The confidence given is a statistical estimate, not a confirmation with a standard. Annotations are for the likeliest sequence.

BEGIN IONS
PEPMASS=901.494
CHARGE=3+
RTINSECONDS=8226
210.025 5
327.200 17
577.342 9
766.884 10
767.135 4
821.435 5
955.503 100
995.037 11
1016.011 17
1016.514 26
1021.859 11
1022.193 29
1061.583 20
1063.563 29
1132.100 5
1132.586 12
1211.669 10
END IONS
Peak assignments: [(327.200, "b3+"), (577.342, "b5+"), (821.435, "y15++"), (955.503, "y8+"), (995.037, "y18++"), (1061.583, "b9+"), (1063.563, "y19++"), (1132.100, "y20++"), (1211.669, "y11+")]
Peptide candidates:
- VINIHHSFLPSFVGAKPYHQAALR - strong, 90%
Formula: C127H192N36O30; Intensity explained: 64%; Cleavages seen: 7 of 23; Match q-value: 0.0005; Protein match: Formyltetrahydrofolate deformylase (purU-II, Q88N49); Organism: Pseudomonas putida

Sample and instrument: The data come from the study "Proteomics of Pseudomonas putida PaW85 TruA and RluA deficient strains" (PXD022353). Derived from Pseudomonas putida KT2440. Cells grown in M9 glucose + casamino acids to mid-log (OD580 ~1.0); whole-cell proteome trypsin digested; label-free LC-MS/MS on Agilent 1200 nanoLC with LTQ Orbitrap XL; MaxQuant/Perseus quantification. Recorded for this sample: strain: PaW85 (KT2440 isogenic); material: whole cells; genotype: wild type; medium: M9 glucose + casamino acids; time: mid-log phase. Digestion: trypsin. The spectra were recorded on LTQ Orbitrap XL.